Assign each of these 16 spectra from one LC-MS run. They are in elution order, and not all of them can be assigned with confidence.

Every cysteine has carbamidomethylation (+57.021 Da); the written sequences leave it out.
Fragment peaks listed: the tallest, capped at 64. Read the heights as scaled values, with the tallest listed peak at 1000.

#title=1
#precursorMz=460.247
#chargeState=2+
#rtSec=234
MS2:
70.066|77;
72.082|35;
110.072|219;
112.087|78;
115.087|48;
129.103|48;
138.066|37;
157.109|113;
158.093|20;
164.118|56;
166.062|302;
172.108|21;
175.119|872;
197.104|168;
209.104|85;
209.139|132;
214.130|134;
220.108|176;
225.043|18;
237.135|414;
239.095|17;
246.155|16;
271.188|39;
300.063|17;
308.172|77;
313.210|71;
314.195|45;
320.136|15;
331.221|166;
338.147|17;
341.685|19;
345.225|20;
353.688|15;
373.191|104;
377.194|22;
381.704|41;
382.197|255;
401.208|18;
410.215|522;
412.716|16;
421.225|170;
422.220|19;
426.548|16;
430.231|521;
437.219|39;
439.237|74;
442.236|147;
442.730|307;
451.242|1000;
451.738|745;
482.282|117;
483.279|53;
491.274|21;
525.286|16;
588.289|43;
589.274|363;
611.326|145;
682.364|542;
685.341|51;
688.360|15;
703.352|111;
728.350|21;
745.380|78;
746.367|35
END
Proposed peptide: VHAEHVAR via the M+1 peak
How sure: 90%
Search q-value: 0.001
Marked peaks: 175.119 y1 | 682.364 y6 | 410.215 y7^2 | 237.135 b2 | 110.072 immonium H | 611.326 y5 | 209.139 a2 | 482.282 y4 | 157.109 y1-H2O | 209.104 int. HA | 112.087 immonium R-NH3 | 308.172 b3 | 437.219 b4 | 72.082 immonium V | 158.093 y1-NH3 | 345.225 y3 | 341.685 y6^2 | 401.208 y7-H2O^2 | 338.147 int. HAE | 246.155 y2 | 320.136 int. HAE-H2O

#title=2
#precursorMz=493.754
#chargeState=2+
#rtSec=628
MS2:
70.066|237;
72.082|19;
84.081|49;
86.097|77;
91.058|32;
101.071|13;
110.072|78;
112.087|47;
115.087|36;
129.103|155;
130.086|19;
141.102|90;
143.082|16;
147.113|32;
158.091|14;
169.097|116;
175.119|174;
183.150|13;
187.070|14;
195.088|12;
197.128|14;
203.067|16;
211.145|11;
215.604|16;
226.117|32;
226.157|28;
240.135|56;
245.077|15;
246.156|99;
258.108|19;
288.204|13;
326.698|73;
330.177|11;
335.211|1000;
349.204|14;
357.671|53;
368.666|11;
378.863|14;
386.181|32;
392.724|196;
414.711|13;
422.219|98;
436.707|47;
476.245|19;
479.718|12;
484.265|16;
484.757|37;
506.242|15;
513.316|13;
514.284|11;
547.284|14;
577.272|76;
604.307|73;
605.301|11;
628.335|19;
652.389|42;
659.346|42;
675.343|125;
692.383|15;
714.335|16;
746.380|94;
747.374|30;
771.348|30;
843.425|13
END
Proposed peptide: AAPAAGATEAR via the M+1 peak
How sure: 90%
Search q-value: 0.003
Marked peaks: 70.066 immonium P | 175.119 y1 | 675.343 y7 | 246.156 y2 | 422.219 y9^2 | 746.380 y8 | 604.307 y6 | 240.135 b3 | 112.087 immonium R-NH3 | 115.087 a2 | 476.245 y4 | 143.082 b2 | 158.091 y1-NH3 | 547.284 y5 | 843.425 y9

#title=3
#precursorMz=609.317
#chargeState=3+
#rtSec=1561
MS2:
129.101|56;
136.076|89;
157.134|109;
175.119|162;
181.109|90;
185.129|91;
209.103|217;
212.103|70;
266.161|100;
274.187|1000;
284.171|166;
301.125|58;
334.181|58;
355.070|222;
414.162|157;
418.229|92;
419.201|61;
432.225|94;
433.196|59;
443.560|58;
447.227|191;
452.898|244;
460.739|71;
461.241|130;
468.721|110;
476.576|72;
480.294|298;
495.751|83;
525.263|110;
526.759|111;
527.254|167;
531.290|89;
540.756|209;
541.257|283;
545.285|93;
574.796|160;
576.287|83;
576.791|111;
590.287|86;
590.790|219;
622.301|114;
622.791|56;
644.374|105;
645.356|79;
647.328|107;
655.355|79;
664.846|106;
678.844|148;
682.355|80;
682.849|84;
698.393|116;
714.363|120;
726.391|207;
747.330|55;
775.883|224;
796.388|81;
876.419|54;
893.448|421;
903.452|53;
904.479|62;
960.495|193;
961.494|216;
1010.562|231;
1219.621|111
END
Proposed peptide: RAGLEQAHGCVLAADVR via the M+3 peak
How sure: 99%
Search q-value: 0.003
Marked peaks: 274.187 y2 | 541.257 b10^2 isotope | 590.790 b11^2 isotope | 961.494 y9 isotope | 540.756 b10^2 | 726.391 b7 | 960.495 y9 | 175.119 y1 | 461.241 b9^2 isotope | 698.393 a7 | 576.791 y11-NH3^2 isotope | 644.374 y6 | 432.225 b8^2 | 531.290 y5 | 590.287 b11^2 | 576.287 y11-NH3^2 | 682.355 b13^2 | 655.355 b6 | 460.739 b9^2 | 903.452 b9-NH3

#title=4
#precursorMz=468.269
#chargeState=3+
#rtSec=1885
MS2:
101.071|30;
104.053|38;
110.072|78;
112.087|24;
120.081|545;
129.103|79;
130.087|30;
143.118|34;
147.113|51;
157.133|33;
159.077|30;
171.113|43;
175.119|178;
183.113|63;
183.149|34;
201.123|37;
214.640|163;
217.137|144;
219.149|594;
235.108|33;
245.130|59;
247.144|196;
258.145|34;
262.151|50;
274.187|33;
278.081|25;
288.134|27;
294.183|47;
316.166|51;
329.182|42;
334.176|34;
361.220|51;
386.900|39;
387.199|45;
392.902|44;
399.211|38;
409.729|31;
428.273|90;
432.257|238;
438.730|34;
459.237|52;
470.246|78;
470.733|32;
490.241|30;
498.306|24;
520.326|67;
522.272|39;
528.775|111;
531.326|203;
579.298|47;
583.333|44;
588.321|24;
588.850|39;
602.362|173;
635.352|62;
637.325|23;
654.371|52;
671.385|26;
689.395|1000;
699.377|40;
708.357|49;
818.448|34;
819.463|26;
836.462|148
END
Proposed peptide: LAHEALIALAHSR via the M+1 peak
How sure: 99%
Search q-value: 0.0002
Marked peaks: 432.257 y8-NH3^2 | 175.119 y1 | 470.246 y4 | 110.072 immonium H | 635.352 b6 | 654.371 y6 | 262.151 y2 | 583.333 y5 | 522.272 b5 | 399.211 y3 | 157.133 a2 | 819.463 b8 | 112.087 immonium R-NH3

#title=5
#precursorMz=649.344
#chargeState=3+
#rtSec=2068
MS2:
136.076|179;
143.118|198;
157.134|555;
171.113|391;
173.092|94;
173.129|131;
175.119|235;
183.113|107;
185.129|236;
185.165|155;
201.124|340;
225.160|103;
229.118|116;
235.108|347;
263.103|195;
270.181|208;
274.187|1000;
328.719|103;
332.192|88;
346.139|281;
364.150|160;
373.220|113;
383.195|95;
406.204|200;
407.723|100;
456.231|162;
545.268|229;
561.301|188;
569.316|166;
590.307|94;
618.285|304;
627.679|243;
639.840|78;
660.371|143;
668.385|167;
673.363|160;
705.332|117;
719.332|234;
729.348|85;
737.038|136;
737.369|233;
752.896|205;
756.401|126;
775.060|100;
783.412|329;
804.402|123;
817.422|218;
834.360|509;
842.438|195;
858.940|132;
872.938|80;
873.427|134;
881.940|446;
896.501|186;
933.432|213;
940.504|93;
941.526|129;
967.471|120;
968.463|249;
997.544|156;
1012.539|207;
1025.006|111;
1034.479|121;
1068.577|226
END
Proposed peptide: TELRDNLVALM(+15.99)KGDTPR via the M+1 peak
How sure: 90%
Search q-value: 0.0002
Marked peaks: 627.679 precursor-CH4SO^3 | 175.119 y1 | 545.268 y5 | 1012.539 b9 | 842.438 b7 | 673.363 y6 | 756.401 y7-CH4SO | 373.220 y3 | 729.348 b6

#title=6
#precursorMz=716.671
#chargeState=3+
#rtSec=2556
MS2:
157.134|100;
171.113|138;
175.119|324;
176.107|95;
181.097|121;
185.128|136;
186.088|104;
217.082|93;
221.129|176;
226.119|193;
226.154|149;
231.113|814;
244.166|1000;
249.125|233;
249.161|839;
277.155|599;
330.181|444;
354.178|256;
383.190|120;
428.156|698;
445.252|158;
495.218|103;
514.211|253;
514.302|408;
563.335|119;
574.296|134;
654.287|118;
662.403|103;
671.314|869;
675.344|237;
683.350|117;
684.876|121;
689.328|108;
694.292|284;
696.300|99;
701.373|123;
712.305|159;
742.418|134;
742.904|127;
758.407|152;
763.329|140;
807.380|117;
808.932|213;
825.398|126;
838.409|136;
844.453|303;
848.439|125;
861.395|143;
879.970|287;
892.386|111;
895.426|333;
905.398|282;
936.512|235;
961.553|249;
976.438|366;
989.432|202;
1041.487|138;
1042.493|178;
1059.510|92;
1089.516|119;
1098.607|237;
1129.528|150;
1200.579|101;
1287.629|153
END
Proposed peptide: FTVPAGQCPTIASEW(+15.99)QDPK
How sure: 70%
Marked peaks: 244.166 y2 | 671.314 y5-H2O | 231.113 b2-H2O | 330.181 b3-H2O | 976.438 y8 | 905.398 y7 | 354.178 int. PAGQ | 514.211 int. PAGQC | 249.125 b2 | 226.119 int. PAG | 1042.493 b10-H2O isotope | 221.129 a2 | 445.252 b4 | 1287.629 y11 | 226.154 y2-H2O | 861.395 b8 | 1041.487 b10-H2O | 701.373 b7 | 1089.516 y9 | 683.350 b7-H2O | 689.328 y5 | 1059.510 b10

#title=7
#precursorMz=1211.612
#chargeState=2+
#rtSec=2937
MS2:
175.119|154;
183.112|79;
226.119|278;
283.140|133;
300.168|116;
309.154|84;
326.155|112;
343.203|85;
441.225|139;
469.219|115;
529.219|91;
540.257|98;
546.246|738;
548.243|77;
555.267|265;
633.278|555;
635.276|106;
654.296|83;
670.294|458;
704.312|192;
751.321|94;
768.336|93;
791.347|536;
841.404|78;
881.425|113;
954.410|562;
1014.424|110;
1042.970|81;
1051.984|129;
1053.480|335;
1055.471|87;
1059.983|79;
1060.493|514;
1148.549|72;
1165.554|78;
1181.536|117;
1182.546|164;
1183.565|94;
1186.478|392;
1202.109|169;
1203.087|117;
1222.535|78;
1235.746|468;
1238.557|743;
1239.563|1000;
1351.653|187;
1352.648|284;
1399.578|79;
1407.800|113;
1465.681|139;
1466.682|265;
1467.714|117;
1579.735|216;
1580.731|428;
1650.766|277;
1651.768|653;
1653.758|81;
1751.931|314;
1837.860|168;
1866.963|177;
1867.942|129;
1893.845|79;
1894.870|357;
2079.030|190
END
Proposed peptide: WRPDDSAGEGDAAAPVTVALVPAR via the M+1 peak
How sure: 90%
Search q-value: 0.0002
Marked peaks: 1235.746 y13 | 670.294 b5 | 1186.478 b11 | 1751.931 y19 | 555.267 b4 | 2079.030 b21 | 1866.963 y20 | 1202.109 precursor-H2O^2 | 175.119 y1 | 1407.800 y15 | 326.155 b2-NH3 | 1014.424 b9 | 1399.578 b14

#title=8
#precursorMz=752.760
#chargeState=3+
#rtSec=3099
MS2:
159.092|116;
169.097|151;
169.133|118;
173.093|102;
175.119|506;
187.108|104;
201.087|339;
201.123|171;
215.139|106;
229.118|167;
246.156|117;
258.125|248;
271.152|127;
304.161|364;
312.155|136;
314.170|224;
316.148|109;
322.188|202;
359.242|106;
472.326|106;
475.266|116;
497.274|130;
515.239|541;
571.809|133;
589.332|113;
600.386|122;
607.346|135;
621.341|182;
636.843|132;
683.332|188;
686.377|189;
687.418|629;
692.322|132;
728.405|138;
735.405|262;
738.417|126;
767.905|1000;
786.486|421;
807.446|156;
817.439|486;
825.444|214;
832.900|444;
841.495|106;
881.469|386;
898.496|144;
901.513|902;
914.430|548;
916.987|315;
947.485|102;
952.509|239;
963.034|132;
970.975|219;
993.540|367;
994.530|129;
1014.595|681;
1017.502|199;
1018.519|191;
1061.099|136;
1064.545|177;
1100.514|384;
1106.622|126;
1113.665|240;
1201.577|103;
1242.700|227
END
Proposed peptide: KLAGEAKESVEVLDVSQLLAR via the M+1 peak
How sure: 99%
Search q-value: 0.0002
Marked peaks: 901.513 y8 | 1014.595 y9 | 687.418 y6 | 175.119 y1 | 786.486 y7 | 735.405 b14^2 | 1113.665 y10 | 1242.700 y11 | 621.341 b12^2 | 571.809 b11^2 | 600.386 y5 | 246.156 y2 | 472.326 y4 | 359.242 y3

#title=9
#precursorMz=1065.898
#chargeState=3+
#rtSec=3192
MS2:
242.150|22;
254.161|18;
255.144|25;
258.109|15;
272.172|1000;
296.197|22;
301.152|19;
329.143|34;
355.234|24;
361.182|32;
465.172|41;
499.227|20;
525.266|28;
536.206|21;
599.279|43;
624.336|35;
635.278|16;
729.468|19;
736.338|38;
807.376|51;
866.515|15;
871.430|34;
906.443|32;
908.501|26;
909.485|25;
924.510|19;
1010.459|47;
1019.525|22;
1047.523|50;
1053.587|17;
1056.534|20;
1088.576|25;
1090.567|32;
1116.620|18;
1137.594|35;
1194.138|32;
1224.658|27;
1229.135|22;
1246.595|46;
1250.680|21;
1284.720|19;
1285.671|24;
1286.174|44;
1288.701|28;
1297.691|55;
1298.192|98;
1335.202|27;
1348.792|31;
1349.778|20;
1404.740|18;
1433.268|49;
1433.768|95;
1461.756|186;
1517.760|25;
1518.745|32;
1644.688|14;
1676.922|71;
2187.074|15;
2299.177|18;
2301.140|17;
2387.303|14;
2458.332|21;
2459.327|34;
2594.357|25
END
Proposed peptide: AGAEPVVIETTRPELLPACVALVAHPDDPR via the M+2 peak
How sure: 90%
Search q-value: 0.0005
Marked peaks: 272.172 y2 | 1461.756 b28^2 | 1298.192 b25^2 | 1433.768 y26^2 isotope | 1676.922 b16 | 807.376 y7 | 1433.268 y26^2 | 1286.174 y23^2 isotope | 599.279 y5 | 465.172 int. HPDD | 736.338 y6 | 624.336 b7 | 2459.327 b24 isotope | 329.143 b4 | 1090.567 y10 | 906.443 y8 | 525.266 b6 | 1335.202 y24^2 | 1224.658 b12 | 255.144 y2-NH3 | 1517.760 y14 | 1285.671 y23^2 | 355.234 int. ALVA | 1229.135 y22^2 | 296.197 int. PVV | 1019.525 y9 | 2458.332 b24 | 301.152 a4 | 254.161 y2-H2O | 258.109 int. GAE | 2387.303 b23

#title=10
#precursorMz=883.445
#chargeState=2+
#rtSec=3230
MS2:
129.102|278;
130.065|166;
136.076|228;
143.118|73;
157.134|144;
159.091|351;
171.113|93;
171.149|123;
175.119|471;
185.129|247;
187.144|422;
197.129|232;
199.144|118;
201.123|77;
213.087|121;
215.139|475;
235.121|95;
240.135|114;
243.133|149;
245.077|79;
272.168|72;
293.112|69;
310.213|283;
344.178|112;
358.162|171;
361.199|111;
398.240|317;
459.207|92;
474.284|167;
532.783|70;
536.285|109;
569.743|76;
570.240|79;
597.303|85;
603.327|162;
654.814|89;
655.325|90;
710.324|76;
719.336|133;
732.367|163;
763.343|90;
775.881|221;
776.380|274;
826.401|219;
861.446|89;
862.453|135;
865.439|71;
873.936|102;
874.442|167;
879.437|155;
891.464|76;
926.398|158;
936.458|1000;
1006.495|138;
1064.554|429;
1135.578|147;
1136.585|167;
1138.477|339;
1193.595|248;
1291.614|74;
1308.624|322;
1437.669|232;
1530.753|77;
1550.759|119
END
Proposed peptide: LTLEDEKGFEELWR via the M+1 peak
How sure: 99%
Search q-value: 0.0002
Marked peaks: 936.458 y7 | 215.139 b2 | 175.119 y1 | 1064.554 y8 | 187.144 a2 | 159.091 immonium W | 1308.624 y10 | 310.213 b3-H2O | 776.380 y12^2 isotope | 1193.595 y9 | 197.129 b2-H2O | 1437.669 y11 | 775.881 y12^2 | 826.401 y13^2 | 358.162 int. LED | 874.442 precursor-H2O^2 isotope | 474.284 y3 | 732.367 y5 | 603.327 y4 | 879.437 y6 | 243.133 int. LE | 719.336 y11^2 | 1550.759 y12 | 361.199 y2 | 873.936 precursor-H2O^2 | 459.207 int. TLED | 654.814 y10^2 | 597.303 y9^2 | 245.077 int. ED | 710.324 y11-H2O^2 | 1291.614 b11 | 532.783 y8^2

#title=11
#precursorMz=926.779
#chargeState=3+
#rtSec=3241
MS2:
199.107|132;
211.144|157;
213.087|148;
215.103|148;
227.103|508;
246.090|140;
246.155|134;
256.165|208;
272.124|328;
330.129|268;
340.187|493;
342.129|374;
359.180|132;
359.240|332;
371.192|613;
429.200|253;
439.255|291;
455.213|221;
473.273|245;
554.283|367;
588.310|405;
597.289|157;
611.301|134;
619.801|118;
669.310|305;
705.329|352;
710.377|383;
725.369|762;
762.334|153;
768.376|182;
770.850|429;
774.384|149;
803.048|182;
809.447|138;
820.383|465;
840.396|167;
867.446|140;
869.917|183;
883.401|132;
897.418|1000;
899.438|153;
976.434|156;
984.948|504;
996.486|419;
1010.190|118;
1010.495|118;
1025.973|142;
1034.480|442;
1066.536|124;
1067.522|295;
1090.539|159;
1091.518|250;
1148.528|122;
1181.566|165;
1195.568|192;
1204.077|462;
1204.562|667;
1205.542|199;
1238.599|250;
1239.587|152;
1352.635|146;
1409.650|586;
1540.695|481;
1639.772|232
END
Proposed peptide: VGVDPELVDDVVMGNGNAVGDHGGDIAR via the M+1 peak
How sure: 99%
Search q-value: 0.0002
Marked peaks: 897.418 y9 | 725.369 y7 | 371.192 b4 | 1409.650 y15 | 227.103 int. PE | 984.948 y20^2 | 340.187 int. PEL | 1540.695 y16 | 820.383 y17^2 | 1204.077 y24^2 | 1034.480 y21^2 | 770.850 y16^2 | 996.486 y10 | 588.310 y6 | 710.377 b7 | 342.129 int. DPE | 554.283 int. PELVD | 705.329 y15^2 | 359.240 y3 | 272.124 int. GVD | 669.310 int. PELVDD | 1067.522 y11 | 439.255 int. PELV | 330.129 int. VDD | 429.200 int. VDDV | 1639.772 y17 | 455.213 int. DPEL | 256.165 b3 | 869.917 y18^2 | 840.396 y8 | 1181.566 y12 | 597.289 b6 | 976.434 y20-NH3^2 | 762.334 y16-NH3^2 | 213.087 int. DP | 215.103 int. VD | 1352.635 y14 | 1025.973 y21-NH3^2 | 809.447 b8 | 246.155 y2 | 199.107 int. PE-CO | 619.801 y13^2

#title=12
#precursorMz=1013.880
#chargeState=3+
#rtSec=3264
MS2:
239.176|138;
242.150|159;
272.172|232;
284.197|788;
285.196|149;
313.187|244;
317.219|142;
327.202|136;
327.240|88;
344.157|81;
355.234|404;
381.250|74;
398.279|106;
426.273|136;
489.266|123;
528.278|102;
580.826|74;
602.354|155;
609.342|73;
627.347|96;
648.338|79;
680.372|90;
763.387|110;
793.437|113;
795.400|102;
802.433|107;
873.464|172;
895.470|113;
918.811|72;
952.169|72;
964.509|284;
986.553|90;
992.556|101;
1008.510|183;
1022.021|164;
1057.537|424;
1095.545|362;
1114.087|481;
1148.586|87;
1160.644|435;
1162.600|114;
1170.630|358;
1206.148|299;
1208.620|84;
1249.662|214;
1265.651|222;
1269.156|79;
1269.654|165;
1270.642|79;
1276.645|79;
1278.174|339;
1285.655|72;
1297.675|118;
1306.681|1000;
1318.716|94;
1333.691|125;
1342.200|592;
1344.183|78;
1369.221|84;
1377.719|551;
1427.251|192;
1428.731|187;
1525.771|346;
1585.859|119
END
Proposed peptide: AIVAAGGSAIIADLNDERGEKLAAELGDAVK via the M+2 peak
How sure: 99%
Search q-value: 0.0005
Marked peaks: 1306.681 y26^2 | 284.197 b3 | 1342.200 y27^2 | 1377.719 y28^2 | 1114.087 y21^2 | 1057.537 y20^2 | 355.234 b4 | 1170.630 y22^2 | 1278.174 y25^2 | 1206.148 y23^2 | 964.509 y18^2 | 1249.662 y24^2 | 1427.251 y29^2 | 873.464 y9 | 1269.654 y25-NH3^2 | 1022.021 y19^2 | 242.150 int. VAA | 602.354 y6 | 317.219 y3 | 426.273 b5 | 1333.691 y27-NH3^2 | 489.266 y5 | 1585.859 y15 | 1297.675 y26-H2O^2 | 793.437 y15^2 | 802.433 y8 | 398.279 a5 | 627.347 b8 | 680.372 b9-H2O | 986.553 y10 | 327.240 a4 | 1369.221 y28-NH3^2 | 1269.156 y25-H2O^2 | 609.342 b8-H2O | 918.811 y28^3

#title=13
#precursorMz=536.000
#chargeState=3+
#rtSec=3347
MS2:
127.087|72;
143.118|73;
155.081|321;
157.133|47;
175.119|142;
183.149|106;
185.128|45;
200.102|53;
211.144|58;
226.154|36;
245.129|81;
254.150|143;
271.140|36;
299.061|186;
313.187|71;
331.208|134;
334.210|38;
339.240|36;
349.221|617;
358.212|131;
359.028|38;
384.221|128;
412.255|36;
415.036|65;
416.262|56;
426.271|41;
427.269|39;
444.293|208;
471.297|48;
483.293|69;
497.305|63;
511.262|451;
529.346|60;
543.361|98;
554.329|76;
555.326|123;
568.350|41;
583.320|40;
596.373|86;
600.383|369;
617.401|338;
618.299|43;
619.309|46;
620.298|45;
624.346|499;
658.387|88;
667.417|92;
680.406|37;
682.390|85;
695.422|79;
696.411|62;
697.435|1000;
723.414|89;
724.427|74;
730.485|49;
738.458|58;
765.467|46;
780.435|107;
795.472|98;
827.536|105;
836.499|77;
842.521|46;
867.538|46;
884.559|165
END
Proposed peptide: LAAQIVAAGIPGVIGVR via the M+1 peak
How sure: 99%
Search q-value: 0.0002
Marked peaks: 697.435 y7 | 349.221 y7^2 | 600.383 y6 | 155.081 int. PG | 444.293 y4 | 254.150 int. PGV | 175.119 y1 | 331.208 y3 | 384.221 b4 | 183.149 int. IP-CO | 795.472 b9 | 543.361 y5 | 667.417 b7 | 596.373 b6 | 127.087 int. PG-CO | 313.187 int. AQI | 497.305 b5 | 738.458 b8 | 211.144 int. IP | 200.102 int. AQ | 157.133 a2 | 867.538 y9 | 185.128 b2 | 427.269 y4-NH3 | 680.406 y7-NH3 | 412.255 int. AQIV | 271.140 int. AAQ

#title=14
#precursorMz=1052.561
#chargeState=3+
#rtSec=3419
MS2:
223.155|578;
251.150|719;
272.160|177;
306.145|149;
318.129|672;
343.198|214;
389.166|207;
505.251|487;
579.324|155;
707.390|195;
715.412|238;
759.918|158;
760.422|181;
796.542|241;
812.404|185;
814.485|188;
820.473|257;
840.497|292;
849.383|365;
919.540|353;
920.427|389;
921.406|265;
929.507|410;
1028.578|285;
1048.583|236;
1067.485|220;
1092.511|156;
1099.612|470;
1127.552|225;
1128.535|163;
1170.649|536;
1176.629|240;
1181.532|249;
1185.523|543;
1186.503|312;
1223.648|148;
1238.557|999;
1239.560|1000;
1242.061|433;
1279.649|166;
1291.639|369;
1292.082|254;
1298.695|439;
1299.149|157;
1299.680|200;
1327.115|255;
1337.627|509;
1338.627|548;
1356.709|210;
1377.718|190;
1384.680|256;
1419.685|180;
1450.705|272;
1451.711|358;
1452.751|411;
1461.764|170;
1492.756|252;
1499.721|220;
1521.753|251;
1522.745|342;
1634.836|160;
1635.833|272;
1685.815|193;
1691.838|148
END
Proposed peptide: SIAAVHQLVEQDKVLALVGNFAGATDGSWR via the M+3 peak
How sure: 99%
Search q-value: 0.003
Marked peaks: 1239.560 y12 isotope | 1238.557 y12 | 1338.627 y13 isotope | 1337.627 y13 | 505.251 y4 | 920.427 y9 | 849.383 y8 | 1451.711 y14 isotope | 919.540 b9 | 1522.745 y15 isotope | 1450.705 y14 | 1635.833 y16 isotope | 820.473 b8 | 1521.753 y15 | 1181.532 y11 | 1176.629 b11 | 1048.583 b10 | 1067.485 y10 | 343.198 b4 | 707.390 b7 | 760.422 b14^2 isotope | 272.160 b3 | 1634.836 y16 | 759.918 b14^2 | 579.324 b6 | 1223.648 y23^2

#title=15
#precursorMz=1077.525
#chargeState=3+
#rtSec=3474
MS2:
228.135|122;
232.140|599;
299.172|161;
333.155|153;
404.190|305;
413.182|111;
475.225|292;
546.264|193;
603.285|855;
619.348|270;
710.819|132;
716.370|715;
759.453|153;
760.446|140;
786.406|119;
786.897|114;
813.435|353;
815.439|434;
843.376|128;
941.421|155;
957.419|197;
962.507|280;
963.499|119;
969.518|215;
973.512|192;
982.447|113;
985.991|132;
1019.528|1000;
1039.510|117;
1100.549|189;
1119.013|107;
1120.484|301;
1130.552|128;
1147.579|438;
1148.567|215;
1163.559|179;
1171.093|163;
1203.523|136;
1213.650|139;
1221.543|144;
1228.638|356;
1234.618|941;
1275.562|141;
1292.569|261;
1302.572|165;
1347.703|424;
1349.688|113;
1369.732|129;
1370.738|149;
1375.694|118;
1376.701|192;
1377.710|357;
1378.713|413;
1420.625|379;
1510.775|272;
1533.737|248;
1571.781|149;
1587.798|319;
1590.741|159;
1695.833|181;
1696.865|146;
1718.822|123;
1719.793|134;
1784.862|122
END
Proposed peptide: INWYHENYTAQLGQYLSQGFVLGAAGDGR via the M+2 peak
How sure: 99%
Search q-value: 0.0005
Marked peaks: 1019.528 y11 | 1234.618 y13 | 603.285 y7 | 716.370 y8 | 232.140 y2 | 1147.579 y12 | 815.439 y9 | 1347.703 y14 | 1420.625 b11 | 404.190 y4 | 1120.484 b8 | 475.225 y5 | 962.507 y10 | 1510.775 y15 | 1292.569 b10 | 957.419 b7 | 546.264 y6 | 1695.833 y17 | 299.172 int. QLG | 1590.741 b13 | 941.421 b15^2 | 333.155 int. QGF | 1221.543 b9 | 1275.562 b10-NH3 | 1203.523 b9-H2O | 710.819 b11^2 | 843.376 b6 | 1130.552 y12-NH3 | 228.135 b2 | 413.182 b6-H2O^2

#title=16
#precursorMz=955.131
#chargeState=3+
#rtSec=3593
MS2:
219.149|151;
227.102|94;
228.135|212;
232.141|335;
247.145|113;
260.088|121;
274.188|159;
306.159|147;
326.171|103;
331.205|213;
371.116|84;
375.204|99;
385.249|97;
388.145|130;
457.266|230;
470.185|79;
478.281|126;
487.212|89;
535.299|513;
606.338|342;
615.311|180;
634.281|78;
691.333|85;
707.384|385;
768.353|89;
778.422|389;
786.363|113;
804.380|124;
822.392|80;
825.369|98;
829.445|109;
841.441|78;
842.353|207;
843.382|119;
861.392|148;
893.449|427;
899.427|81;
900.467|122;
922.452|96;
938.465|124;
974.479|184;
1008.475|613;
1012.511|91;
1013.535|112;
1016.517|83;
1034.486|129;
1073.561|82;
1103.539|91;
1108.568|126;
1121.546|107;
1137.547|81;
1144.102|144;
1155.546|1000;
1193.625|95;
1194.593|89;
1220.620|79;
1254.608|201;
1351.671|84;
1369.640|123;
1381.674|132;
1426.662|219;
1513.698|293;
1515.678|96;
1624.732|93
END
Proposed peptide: ASTGSASELGIFVQSGDVFDDATAGFVGR via the M+2 peak
How sure: 98%
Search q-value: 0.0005
Marked peaks: 1155.546 y11 | 1008.475 y10 | 535.299 y5 | 893.449 y9 | 778.422 y8 | 707.384 y7 | 606.338 y6 | 232.141 y2 | 1513.698 y15 | 1426.662 y14 | 331.205 y3 | 228.135 int. VQ | 1254.608 y12 | 974.479 b11 | 219.149 int. FV-CO | 861.392 b10 | 388.145 int. QSGD | 478.281 y4 | 804.380 b9 | 1369.640 y13 | 260.088 int. SGD | 843.382 b10-H2O | 786.363 b9-H2O | 247.145 int. FV | 1121.546 b12 | 375.204 int. FVQ | 1624.732 y16-NH3 | 1103.539 b12-H2O | 1220.620 b13

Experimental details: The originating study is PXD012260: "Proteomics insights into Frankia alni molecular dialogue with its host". Source species: Frankia alni ACN14a. Sample details: strain: ACN14a. Digestion: trypsin. Analysis was carried out on Q Exactive.